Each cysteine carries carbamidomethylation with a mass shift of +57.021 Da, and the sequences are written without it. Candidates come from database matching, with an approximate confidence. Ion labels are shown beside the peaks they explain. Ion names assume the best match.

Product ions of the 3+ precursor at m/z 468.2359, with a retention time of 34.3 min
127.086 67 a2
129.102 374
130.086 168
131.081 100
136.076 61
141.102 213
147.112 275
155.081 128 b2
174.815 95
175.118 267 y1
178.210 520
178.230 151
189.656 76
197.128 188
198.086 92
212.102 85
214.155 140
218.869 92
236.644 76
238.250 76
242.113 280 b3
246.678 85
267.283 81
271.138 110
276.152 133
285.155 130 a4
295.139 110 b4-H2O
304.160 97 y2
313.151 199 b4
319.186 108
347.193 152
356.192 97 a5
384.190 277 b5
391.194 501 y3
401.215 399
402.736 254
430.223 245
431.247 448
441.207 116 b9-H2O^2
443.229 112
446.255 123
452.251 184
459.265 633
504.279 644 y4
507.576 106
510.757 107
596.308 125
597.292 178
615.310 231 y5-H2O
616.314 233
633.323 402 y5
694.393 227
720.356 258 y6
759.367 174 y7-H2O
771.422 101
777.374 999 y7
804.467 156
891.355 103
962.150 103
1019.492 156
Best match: PGSAAK[+114.0429]GSELSER [near certain]
Elemental formula: C56H95N19O23 | Calculated monoisotopic mass: 1401.6848 Da | Mass error: +0.7 ppm | Cleavages seen: 11 of 12 | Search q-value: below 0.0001 | From protein: Translation initiation factor eIF2B subunit beta (EIF2B2, P49770) | Organism: Homo sapiens | Observed mass: 1401.686 Da | Order taken from the database: P1-G2

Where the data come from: The sample was prepared from Homo sapiens. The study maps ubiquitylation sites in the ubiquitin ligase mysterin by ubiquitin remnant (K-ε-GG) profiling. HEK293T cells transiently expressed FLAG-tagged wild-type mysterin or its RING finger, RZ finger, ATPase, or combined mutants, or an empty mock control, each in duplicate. The sample: strain: HEK293T; material: cells; genotype: mysterin RING finger mutant (H4014N) overexpression; extract: K-ε-GG ubiquitin remnant peptide enrichment. The protease used was trypsin. Acquisition details: instrument Orbitrap Fusion Lumos, fragmentation HCD.